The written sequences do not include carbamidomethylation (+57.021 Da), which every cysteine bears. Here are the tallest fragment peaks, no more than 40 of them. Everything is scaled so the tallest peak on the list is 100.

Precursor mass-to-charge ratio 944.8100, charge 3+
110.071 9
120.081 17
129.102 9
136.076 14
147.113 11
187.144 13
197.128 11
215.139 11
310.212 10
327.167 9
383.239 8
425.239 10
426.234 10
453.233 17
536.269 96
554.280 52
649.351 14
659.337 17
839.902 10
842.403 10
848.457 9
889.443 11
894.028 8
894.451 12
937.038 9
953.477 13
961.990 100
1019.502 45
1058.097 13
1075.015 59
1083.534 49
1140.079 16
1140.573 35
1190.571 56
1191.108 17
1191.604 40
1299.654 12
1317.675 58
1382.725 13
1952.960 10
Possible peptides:
* [-17.0265]-QDIITLQDPTNLDKFNVSNFYHVK, probability 90%
PTMs: cyclisation to pyroglutamate on the N-terminus | Elemental formula: C129H194N32O40 | Calculated mass: 2831.4130 Da | Mass error: -1.7 ppm | Matched intensity: 74% | From protein: RING-type E3 ubiquitin-protein ligase PPIL2 (PPIL2, Q13356) | Protein positions: 153-176 | Protein's organism: Homo sapiens | Observed mass: 2831.408 Da
Ions assigned: y16 2+ 961.990 | b5-H2O 536.269 | y18-NH3 2+ 1075.015 | b12-H2O 1317.675 | b5 554.280 | y18 2+ 1083.534 | y17 2+ 1019.502 | y19 2+ isotope 1140.573 | b4 453.233 | Imm-F 120.081 | y19 2+ 1140.079 | b6-H2O 649.351 | Imm-Y 136.076 | int. IT-CO 187.144 | y16-NH3 2+ 953.477 | y11 1382.725 | y7 894.451 | int. IT 215.139 | int. IT-H2O 197.128 | y1 147.113 | a4 425.239 | int. PTNL 426.234 | y1-H2O 129.102 | Imm-H 110.071 | y3 383.239

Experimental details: Sample organism: Homo sapiens. Proteolysis: trypsin. The data were collected using HCD fragmentation.